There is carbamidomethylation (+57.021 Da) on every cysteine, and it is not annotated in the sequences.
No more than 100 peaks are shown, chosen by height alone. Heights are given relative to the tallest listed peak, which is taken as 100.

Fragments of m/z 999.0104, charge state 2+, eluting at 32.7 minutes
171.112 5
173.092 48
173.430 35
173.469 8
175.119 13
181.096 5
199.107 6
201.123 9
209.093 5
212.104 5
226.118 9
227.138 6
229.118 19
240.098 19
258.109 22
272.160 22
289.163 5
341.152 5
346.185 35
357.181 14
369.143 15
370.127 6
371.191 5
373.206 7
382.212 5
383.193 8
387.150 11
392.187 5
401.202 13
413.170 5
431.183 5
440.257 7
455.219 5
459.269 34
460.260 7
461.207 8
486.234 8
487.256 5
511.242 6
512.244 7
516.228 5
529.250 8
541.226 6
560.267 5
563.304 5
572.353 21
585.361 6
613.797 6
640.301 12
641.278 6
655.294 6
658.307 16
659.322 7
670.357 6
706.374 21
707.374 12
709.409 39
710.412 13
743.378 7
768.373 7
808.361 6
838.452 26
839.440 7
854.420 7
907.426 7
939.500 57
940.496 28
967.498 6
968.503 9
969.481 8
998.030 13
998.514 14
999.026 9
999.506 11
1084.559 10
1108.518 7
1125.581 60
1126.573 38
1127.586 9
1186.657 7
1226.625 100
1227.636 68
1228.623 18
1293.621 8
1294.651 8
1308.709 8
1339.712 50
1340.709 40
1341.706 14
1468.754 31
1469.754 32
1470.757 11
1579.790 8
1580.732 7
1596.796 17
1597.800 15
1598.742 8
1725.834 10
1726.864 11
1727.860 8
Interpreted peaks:
  171.112 internal AV
  173.092 b2
  175.119 y1
  201.123 internal VE-CO
  229.118 internal VE
  240.098 internal EQ-H2O
  258.109 internal EQ
  272.160 b3
  289.163 y2
  346.185 y3
  369.143 internal EQE-H2O
  371.191 internal QEI
  373.206 a4
  383.193 b4-H2O
  387.150 internal EQE
  401.202 b4
  459.269 y4
  572.353 y5
  640.301 b6-H2O
  641.278 b6-NH3
  658.307 b6
  670.357 y11²⁺
  709.409 y6
  710.412 y6 M+1
  838.452 y7
  854.420 b8-H2O
  939.500 y8
  940.496 y8 M+1
  1125.581 y9
  1226.625 y10
  1227.636 y10 M+1
  1339.712 y11
  1340.709 y11 M+1
  1341.706 y11 M+2
  1468.754 y12
  1469.754 y12 M+1
  1470.757 y12 M+2
  1579.790 y13-NH3
  1596.796 y13
  1597.800 y13 M+1
  1725.834 y14
Plausible peptides:
1. TAVEQEITWTEHIIGNR [confident]
Mods: none; Chemical formula: C87H137N25O29; Calculated monoisotopic mass: 1996.0014 Da; Mass error: +2.4 ppm; Explained intensity: 66%; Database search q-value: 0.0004; From protein: Ribonucleoside-diphosphate reductase subunit beta (nrdB, D5RET1); Taxon: Fusobacterium nucleatum; Neutral mass: 1996.006 Da; Residues the ladder does not order: T1-A2

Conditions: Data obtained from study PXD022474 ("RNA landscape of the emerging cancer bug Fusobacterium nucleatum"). organism=Fusobacterium nucleatum subsp. nucleatum ATCC 23726. Conditions of this sample: strain: ATCC 23726. Proteins were digested with trypsin. Instrument: Orbitrap Fusion, HCD.